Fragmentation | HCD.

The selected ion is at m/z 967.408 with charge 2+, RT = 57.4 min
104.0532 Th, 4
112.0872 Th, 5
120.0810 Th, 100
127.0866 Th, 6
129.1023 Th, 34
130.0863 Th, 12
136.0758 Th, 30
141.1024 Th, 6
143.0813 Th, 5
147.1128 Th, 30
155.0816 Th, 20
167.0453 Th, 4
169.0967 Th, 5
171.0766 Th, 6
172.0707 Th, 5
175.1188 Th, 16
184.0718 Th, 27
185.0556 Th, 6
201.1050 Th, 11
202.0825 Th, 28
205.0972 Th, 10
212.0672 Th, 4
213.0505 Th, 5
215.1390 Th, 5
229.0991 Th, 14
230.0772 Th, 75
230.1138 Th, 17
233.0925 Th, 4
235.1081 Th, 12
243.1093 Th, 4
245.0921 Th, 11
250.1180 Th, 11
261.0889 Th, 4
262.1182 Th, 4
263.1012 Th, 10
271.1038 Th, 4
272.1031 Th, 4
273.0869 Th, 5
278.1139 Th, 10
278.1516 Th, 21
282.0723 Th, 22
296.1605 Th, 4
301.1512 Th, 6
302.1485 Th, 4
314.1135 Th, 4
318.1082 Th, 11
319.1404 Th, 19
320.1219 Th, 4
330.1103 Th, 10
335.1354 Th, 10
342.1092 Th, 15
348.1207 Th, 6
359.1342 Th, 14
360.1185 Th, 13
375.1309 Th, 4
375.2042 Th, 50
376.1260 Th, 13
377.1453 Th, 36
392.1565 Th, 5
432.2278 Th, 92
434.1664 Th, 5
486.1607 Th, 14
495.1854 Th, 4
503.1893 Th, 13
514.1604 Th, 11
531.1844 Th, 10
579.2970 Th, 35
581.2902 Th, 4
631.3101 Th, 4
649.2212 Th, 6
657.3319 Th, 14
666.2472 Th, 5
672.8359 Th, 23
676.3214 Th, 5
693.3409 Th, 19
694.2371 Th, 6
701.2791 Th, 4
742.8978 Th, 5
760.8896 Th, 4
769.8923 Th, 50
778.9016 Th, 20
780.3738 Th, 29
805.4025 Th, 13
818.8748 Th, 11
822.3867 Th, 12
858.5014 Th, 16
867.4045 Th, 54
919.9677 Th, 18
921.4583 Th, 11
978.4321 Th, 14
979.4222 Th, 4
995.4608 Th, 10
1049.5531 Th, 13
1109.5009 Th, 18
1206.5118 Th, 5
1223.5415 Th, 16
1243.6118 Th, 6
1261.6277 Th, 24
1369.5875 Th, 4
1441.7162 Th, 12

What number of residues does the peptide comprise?
17 amino acid residues.

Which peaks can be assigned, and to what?
y1 +K (147.1128), y2 +M (278.1516), y3 +P (375.2042), y4 +G (432.2278), y5 +F (579.2970), y6 +N (693.3409), y7 +S (780.3738), y8 +S (867.4045), y9 +Q (995.4608), y10 +N (1109.5009), y11 +N (1223.5415), b2 +ND (230.0772), b3 +F (377.1453), b4 +G (434.1664), y1-H2O (129.1023), y1-NH3 (130.0863), y6-NH3 (676.3214), y9-NH3 (978.4321), y11-NH3 (1206.5118), y12-NH3 (1369.5875), b2-H2O (212.0672), b2-NH3 (213.0505), b3-H2O (359.1342), b3-NH3 (360.1185), b5-NH3 (531.1844), b6-NH3 (694.2371), a2 (202.0825), internal-GP-CO (127.0866), internal-GP (155.0816), internal-GN (172.0707), internal-PM-CO (201.1050), internal-FG (205.0972), internal-PM (229.0991), internal-DF-CO (235.1081), internal-NQ (243.1093), internal-NY-CO (250.1180), internal-NF (262.1182), internal-DF (263.1012), internal-NY (278.1139), internal-FGP (302.1485), internal-FGN (319.1404), internal-DFG (320.1219), internal-GNY (335.1354), internal-NYN (392.1565), immonium M (104.0532), immonium F (120.0810), immonium Y (136.0758)

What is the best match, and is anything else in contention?
- NDFGNYNNQSSNFGPMK	near certain, 99%

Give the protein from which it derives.
Heterogeneous nuclear ribonucleoprotein A1 (HNRNPA1, P09651), residues 313 to 329 (other genes whose proteins hold it: 2).